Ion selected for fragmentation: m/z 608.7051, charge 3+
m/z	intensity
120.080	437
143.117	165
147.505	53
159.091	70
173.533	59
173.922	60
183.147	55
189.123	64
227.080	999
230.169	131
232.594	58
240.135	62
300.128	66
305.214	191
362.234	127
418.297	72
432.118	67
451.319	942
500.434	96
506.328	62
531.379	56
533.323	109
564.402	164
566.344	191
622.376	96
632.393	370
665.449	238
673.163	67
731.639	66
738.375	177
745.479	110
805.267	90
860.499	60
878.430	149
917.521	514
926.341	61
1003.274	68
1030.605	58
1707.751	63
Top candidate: [TMTpro]-LDVLDGLETIK[TMTpro]
Confidence: low, 50%
Runners-up: [TMTpro]-LDVLDGLETLK[TMTpro] (low, 50%)
Mass alone cannot separate the I and L versions.
Measured neutral mass: 1823.093 Da
Fragment ions, taking the likeliest candidate:
- cleaved tag, 305.214
- b1, 418.297
- y1, 451.319
- b2, 533.323
- y2, 564.402
- b3, 632.393
- y3, 665.449
- b4, 745.479
- b5, 860.499
- b6, 917.521
- b7, 1030.605

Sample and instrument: The protease used was trypsin. The data come from Orbitrap Exploris 480. These are deconvoluted peaks, so an ion of higher charge, the precursor included, can appear at its 1+ m/z.